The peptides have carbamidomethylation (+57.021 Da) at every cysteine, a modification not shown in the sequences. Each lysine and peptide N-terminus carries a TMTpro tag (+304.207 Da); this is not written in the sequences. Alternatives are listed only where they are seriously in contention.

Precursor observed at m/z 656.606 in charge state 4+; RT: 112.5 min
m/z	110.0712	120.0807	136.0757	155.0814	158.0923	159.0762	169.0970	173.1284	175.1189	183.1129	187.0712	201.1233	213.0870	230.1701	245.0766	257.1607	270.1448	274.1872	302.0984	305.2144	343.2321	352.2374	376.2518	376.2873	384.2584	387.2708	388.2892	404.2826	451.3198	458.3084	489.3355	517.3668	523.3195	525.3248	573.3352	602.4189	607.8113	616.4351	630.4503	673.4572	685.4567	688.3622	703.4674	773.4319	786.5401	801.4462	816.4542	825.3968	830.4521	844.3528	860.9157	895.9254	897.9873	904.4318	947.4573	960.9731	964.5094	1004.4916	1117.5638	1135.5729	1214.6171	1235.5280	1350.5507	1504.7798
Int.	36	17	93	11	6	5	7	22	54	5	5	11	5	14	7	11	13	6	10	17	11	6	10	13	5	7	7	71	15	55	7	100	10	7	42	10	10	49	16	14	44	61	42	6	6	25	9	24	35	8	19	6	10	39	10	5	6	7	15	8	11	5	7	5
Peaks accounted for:
175.1189 y_1 +R
274.1872 y_2 +V
387.2708 y_3 +L
458.3084 y_4 +A
573.3352 y_5 +D
688.3622 y_6 +D
801.4462 y_7 +L
964.5094 y_8 +Y
1135.5729 y_10 +GN
825.3968 y_15^2
860.9157 y_16^2 +A
904.4318 y_17^2 +S
960.9731 y_18^2 +L
1004.4916 y_19^2 +S
404.2826 b_1 +V
517.3668 b_2 +L
616.4351 b_3 +V
703.4674 b_4 +S
773.4319 b_13^2
830.4521 b_14^2 +N
158.0923 y_1-17
257.1607 y_2-17
1117.5638 y_10-18
895.9254 y_17-17^2
685.4567 b_4-18
376.2873 a_1
159.0762 internal-SA
173.1284 internal-SL-28
183.1129 internal-SL-18
187.0712 internal-EG
201.1233 internal-SL
245.0766 internal-DE
302.0984 internal-DEG
136.0757 imm Y
305.2144 cleaved tag
Peptide candidates: {"VLVSLSAGGRDEGNYLDDALVR": 0.99}
Modified residues: only the fixed ones
Formula: C107[13C]7H188N30[15N]2O38
Theoretical neutral mass: 2622.3938 Da
Explained intensity: 76%
Backbone bonds with an ion: 17 of 21
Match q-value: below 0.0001
Protein: Annexin A4 (ANXA4, P09525)
Protein positions: 151-172
Neutral mass: 2622.395 Da

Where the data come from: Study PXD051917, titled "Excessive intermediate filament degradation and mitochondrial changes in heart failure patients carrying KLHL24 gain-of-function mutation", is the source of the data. The sample was obtained from Homo sapiens. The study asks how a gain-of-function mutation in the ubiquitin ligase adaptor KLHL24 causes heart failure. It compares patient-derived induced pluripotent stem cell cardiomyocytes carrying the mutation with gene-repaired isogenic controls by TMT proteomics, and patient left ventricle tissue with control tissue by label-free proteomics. Proteins were subjected to digestion with trypsin. The fragmentation method was HCD, and the measurements were made on Orbitrap Exploris 480.